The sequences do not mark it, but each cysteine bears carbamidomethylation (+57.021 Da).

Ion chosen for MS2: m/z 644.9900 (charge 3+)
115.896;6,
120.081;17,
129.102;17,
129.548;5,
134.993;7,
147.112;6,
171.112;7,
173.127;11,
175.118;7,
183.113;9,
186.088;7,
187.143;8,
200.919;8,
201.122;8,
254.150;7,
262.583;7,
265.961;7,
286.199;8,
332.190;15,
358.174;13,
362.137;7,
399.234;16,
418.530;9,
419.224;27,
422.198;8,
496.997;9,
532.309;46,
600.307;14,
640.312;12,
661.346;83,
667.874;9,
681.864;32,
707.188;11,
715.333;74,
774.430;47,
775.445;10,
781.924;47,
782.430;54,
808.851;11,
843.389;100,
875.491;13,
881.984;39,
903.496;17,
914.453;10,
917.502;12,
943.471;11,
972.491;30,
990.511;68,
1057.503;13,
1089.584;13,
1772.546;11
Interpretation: RIEGSGDQVDTLELSGGAK picked at isotope +1 (90%)
PTMs: none
Cleavages seen: 12 of 18
Protein match: Dynamin-3 (DNM3, Q9UQ16)
Residues: 343-361
Taxon: Homo sapiens
Order not shown by the fragments: R1-E3, G4-G6, G16-A18
Interpreted peaks:
ion	m/z
y1	147.11
y4	332.19
y5	419.22
y6	532.31
y7	661.35
y8	774.43
y9	875.49
y10	990.51
y11	1089.58
b3	399.23
b6	600.31
b7	715.33
b7++	358.17
b8	843.39
b8++	422.20
b10	1057.50
y1-H2O	129.10
y2-NH3	201.12
y10-H2O	972.49
internal GGA	186.09

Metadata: The sample under study is from Homo sapiens. enzyme=trypsin. Frag. method: HCD.